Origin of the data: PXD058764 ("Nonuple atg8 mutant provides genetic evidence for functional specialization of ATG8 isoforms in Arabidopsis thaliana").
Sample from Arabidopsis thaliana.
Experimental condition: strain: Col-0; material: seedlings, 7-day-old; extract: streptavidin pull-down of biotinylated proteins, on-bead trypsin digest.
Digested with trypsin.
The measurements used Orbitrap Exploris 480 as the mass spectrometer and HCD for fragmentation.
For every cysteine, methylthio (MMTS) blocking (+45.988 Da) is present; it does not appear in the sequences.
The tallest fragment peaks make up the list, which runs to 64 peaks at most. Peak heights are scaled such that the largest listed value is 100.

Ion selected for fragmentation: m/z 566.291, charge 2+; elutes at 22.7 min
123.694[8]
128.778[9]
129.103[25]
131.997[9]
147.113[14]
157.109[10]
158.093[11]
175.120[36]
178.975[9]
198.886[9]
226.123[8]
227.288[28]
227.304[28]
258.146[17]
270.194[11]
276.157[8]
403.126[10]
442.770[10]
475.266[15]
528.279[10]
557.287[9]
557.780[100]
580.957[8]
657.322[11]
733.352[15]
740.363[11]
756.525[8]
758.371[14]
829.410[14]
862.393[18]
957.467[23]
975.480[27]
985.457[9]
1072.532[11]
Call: RLEEETAQR
ID confidence: near certain
Chemical formula: C45H78N16O18
Monoisotopic mass: 1130.5680 Da
Explained intensity: 59%
Bond coverage: 8 of 8
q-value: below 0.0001
Measured neutral mass: 1130.567 Da
Fragment matches: 557.78 = precursor-NH3++ | 175.12 = y1 | 975.48 = y8 | 957.47 = b8 | 862.39 = y7 | 475.27 = y4 | 733.35 = y6 | 829.41 = b7 | 758.37 = b6 | 158.09 = y1-NH3 | 270.19 = b2 | 657.32 = b5 | 740.36 = b6-H2O | 157.11 = y1-H2O | 528.28 = b4 | 557.29 = precursor-H2O++